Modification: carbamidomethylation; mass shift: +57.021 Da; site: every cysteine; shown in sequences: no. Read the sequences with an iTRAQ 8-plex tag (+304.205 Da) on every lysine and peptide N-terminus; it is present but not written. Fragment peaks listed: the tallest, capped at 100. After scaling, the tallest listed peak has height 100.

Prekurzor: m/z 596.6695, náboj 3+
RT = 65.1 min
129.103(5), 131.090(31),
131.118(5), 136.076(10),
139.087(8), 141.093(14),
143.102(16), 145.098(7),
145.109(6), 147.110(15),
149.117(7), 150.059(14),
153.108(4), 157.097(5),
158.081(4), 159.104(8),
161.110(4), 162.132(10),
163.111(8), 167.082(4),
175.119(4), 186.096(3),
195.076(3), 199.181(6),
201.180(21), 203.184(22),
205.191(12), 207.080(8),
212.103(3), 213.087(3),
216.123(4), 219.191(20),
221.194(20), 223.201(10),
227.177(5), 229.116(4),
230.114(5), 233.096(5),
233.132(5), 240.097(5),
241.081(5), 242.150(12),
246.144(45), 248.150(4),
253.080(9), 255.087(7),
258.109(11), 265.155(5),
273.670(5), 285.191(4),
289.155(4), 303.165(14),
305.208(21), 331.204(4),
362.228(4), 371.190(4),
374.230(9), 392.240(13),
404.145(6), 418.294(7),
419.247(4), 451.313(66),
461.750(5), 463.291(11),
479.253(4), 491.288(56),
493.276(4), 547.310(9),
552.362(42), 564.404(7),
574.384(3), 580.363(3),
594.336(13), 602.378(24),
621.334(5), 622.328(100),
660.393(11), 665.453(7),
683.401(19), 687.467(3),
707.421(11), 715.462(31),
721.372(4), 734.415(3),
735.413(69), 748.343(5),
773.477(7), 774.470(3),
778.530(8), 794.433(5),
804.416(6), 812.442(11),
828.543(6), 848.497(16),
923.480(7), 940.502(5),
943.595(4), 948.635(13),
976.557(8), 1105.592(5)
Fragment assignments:
mz,ion
451.313,y1 +K
552.362,y2 +T
683.401,y3 +M
812.442,y4 +E
940.502,y5 +Q
491.288,b1 +W
622.328,b2 +M
735.413,b3 +I
848.497,b4 +I
976.557,b5 +Q
1105.592,b6 +E
794.433,y4-H2O
923.480,y5-NH3
461.750,y5-H2O²⁺
463.291,a1
594.336,a2
707.421,a3
371.190,internal IQE
Rank 1: WMIIQEMTK
Match confidence: very high, 99%
Other contenders: none
Error: -3.8 ppm
Explained intensity: 39%
Bond coverage: 8 of 8
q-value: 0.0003
Precursor neutral mass: 1786.987 Da
Residues the ladder does not order: none

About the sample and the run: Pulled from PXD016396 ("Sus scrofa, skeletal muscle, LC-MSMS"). The sample was obtained from Sus scrofa domesticus. Recorded for this sample: run type: fraction series; strain: Duroc x Landrace x Large White crossbred; material: longissimus dorsi skeletal muscle; multiplexed diets: control (1.31% lysine), lysine deficiency (0.83% lysine), lysine rescue, pooled reference; fraction: 8. The digest was prepared with trypsin. Setup: Orbitrap Fusion, HCD.